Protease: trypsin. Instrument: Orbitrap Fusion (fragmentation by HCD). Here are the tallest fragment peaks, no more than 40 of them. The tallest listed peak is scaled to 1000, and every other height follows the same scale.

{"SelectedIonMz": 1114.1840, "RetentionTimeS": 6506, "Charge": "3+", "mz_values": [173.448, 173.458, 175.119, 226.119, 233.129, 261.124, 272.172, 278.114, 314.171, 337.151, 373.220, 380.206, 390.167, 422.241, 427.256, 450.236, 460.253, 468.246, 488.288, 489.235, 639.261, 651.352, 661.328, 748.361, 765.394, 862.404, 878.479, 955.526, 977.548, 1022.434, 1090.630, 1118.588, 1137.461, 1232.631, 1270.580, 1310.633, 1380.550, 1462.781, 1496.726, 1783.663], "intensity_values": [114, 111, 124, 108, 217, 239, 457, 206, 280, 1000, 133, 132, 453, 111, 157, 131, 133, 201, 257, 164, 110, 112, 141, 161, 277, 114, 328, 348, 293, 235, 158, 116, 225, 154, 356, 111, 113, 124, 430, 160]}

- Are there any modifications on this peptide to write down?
  Yes, it bears carbamidomethylation on C18 and carbamidomethylation on C22.

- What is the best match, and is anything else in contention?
  EPQLPPPPVYNLVLGADC(cam)NEDC(cam)NSSNSTPR (99%)

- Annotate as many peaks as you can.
  y1 = 175.12, int PQ = 226.12, y2 = 272.17, int YN = 278.11, b3-H2O = 337.15, y3 = 373.22, b4-H2O = 450.24, y4 = 460.25, b4 = 468.25, int PPPPV = 488.29, int PPPPVY = 651.35, y6 = 661.33, y7 = 748.36, y8 = 862.40, b9 = 955.53, y9 = 1022.43, b10 = 1118.59, y10 = 1137.46, b11 = 1232.63, y12 = 1380.55, y16 = 1783.66

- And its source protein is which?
  Autotransporter beta-domain protein (HMPREF0397_1159, D5RD74), residues 214 to 243.

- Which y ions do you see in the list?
  y1, y2, y3, y4, y6, y7, y8, y9, y10, y12 and y16.

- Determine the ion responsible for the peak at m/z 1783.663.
  m/z 1783.663, ion y16, the last 16 residues (GADCNEDCNSSNSTPR), charge 1+.